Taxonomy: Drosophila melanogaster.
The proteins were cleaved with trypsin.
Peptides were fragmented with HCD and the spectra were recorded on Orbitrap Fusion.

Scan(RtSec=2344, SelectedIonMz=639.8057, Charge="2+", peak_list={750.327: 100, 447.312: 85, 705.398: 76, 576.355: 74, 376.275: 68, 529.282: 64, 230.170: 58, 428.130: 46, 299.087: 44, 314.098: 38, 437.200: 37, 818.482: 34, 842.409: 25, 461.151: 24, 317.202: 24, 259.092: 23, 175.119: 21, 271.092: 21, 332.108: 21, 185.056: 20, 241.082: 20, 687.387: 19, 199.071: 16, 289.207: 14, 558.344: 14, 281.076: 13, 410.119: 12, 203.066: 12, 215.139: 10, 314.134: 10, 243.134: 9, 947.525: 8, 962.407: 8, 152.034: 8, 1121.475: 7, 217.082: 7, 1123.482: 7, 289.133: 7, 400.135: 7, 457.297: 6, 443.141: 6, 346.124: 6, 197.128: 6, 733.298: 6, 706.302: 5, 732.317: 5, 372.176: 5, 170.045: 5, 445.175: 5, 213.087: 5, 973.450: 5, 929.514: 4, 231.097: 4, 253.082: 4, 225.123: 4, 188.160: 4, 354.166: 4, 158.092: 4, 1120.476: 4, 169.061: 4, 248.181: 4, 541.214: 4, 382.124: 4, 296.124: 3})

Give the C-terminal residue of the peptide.
R, that is, arginine.

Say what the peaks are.
175.12 = y1 +R; 437.20 = y3 +MM; 750.33 = y6 +PTD; 962.41 = y8 +PD; 317.20 = b1 +(tmt)-S; 529.28 = b3 +PD; 842.41 = b6 +PTD; 973.45 = b7 +M; 158.09 = y1-NH3; 289.13 = y2-NH3; 732.32 = y6-H2O; 733.30 = y6-NH3; 289.21 = a1; 296.12 = DPT-H2O internal; 314.13 = DPT internal; 445.18 = PTDM internal; 230.17 = tag ion

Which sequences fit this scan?
(tmt)-SPDPTDMMR
ID confidence: firm

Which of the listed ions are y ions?
y1, y3, y6 and y8.